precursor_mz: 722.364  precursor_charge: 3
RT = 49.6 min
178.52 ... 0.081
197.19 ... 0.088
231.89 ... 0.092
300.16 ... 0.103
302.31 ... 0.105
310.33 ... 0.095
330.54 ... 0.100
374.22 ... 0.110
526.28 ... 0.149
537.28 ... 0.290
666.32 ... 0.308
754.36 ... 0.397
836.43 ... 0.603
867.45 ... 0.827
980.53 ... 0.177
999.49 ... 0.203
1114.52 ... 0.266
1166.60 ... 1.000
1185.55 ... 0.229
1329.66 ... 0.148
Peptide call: LPVDAEQ[Deamidated]ILADYLGEYAQR
Probability correct: 85%
Elemental formula: C97H149N23O33
Theoretical neutral mass: 2164.0688 Da
Share of listed intensity explained: 87%
Cleavages seen: 9 of 18
From protein: Adenylosuccinate synthetase (purA, A0A0D8FY96)
Residues: 178-196
Peak identities:
1166.60 → b11
867.45 → b8
836.43 → y7
754.36 → b7
666.32 → y5
537.28 → y4
1114.52 → y9
1185.55 → y10
999.49 → y8
980.53 → b9
1329.66 → b12
374.22 → y3
300.16 → int LAD

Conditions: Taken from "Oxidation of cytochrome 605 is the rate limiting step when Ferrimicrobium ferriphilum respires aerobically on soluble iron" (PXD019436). Material from Ferrimicrobium acidiphilum DSM 19497 was analysed. Experimental condition: strain: DSM 19497; material: cells. Proteolytic enzyme: trypsin. The instrument in this experiment was Orbitrap Fusion; ions were fragmented by HCD.